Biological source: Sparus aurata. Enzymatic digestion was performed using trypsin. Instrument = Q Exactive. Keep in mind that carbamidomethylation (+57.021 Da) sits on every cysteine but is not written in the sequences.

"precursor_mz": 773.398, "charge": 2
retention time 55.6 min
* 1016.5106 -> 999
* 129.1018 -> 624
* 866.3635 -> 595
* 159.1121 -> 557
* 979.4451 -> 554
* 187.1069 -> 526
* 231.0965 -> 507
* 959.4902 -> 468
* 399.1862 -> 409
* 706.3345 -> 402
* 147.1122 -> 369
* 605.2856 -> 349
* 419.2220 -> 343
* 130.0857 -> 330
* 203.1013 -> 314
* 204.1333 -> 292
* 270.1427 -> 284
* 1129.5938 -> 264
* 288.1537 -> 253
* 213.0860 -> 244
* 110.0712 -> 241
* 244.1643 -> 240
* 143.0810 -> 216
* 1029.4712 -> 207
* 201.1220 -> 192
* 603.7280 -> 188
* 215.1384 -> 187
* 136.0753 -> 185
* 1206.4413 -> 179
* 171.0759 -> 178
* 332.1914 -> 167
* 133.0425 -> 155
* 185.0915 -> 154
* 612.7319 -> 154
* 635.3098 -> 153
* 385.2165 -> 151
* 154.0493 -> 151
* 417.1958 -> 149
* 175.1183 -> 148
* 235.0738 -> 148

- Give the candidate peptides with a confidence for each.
  SVTELGPNLSYTHK - firm

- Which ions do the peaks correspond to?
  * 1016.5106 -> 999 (y9)
* 129.1018 -> 624 (y1-H2O)
* 866.3635 -> 595 (unknown)
* 159.1121 -> 557 (a2)
* 979.4451 -> 554 (unknown)
* 187.1069 -> 526 (b2)
* 231.0965 -> 507 (int TE)
* 959.4902 -> 468 (y8)
* 399.1862 -> 409 (b4-H2O)
* 706.3345 -> 402 (unknown)
* 147.1122 -> 369 (y1)
* 605.2856 -> 349 (unknown)
* 419.2220 -> 343 (unknown)
* 130.0857 -> 330 (y1-NH3)
* 203.1013 -> 314 (int TE-CO)
* 204.1333 -> 292 (unknown)
* 270.1427 -> 284 (b3-H2O)
* 1129.5938 -> 264 (y10)
* 288.1537 -> 253 (b3)
* 213.0860 -> 244 (int TE-H2O)
* 110.0712 -> 241 (immonium H)
* 244.1643 -> 240 (unknown)
* 143.0810 -> 216 (unknown)
* 1029.4712 -> 207 (unknown)
* 201.1220 -> 192 (int VT)
* 603.7280 -> 188 (unknown)
* 215.1384 -> 187 (unknown)
* 136.0753 -> 185 (immonium Y)
* 1206.4413 -> 179 (unknown)
* 171.0759 -> 178 (unknown)
* 332.1914 -> 167 (unknown)
* 133.0425 -> 155 (unknown)
* 185.0915 -> 154 (unknown)
* 612.7319 -> 154 (unknown)
* 635.3098 -> 153 (y5)
* 385.2165 -> 151 (y3)
* 154.0493 -> 151 (unknown)
* 417.1958 -> 149 (b4)
* 175.1183 -> 148 (unknown)
* 235.0738 -> 148 (unknown)

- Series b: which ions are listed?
  b2, b3 and b4.

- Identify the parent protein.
  Zgc:152891 (zgc:152891, A0A671UZ76), residues 214 to 227.